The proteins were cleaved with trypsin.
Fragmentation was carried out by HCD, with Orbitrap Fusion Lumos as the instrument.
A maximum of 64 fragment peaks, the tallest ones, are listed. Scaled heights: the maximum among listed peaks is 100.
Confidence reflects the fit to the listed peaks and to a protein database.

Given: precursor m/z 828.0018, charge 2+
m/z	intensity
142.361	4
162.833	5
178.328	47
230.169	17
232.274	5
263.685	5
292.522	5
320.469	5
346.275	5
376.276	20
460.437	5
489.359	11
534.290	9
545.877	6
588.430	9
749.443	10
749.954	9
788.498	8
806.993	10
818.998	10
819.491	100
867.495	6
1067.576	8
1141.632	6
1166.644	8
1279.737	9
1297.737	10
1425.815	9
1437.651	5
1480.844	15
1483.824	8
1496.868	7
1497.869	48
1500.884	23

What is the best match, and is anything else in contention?
1. RK[TMT6plex]SHEAEVLK[TMT6plex]	0.99

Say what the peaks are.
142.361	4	?
162.833	5	?
178.328	47	?
230.169	17	tag ion
232.274	5	?
263.685	5	?
292.522	5	?
320.469	5	?
346.275	5	?
376.276	20	y1
460.437	5	?
489.359	11	y2
534.290	9	b7^2
545.877	6	?
588.430	9	y3
749.443	10	?
749.954	9	y9^2
788.498	8	y5
806.993	10	?
818.998	10	precursor-H2O^2
819.491	100	precursor-NH3^2
867.495	6	b5
1067.576	8	b7
1141.632	6	y8
1166.644	8	b8
1279.737	9	b9
1297.737	10	?
1425.815	9	?
1437.651	5	?
1480.844	15	?
1483.824	8	?
1496.868	7	?
1497.869	48	?
1500.884	23	?

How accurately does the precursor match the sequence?
Since the calculated m/z is 828.0039, the error works out to -2.5 ppm.

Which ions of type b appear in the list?
b5, b7, b8 and b9.

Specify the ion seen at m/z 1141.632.
That's y8 at m/z 1141.632, in other words the last 8 residues (SHEAEVLK), charge 1+.

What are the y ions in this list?
y1, y2, y3, y5, y8 and y9.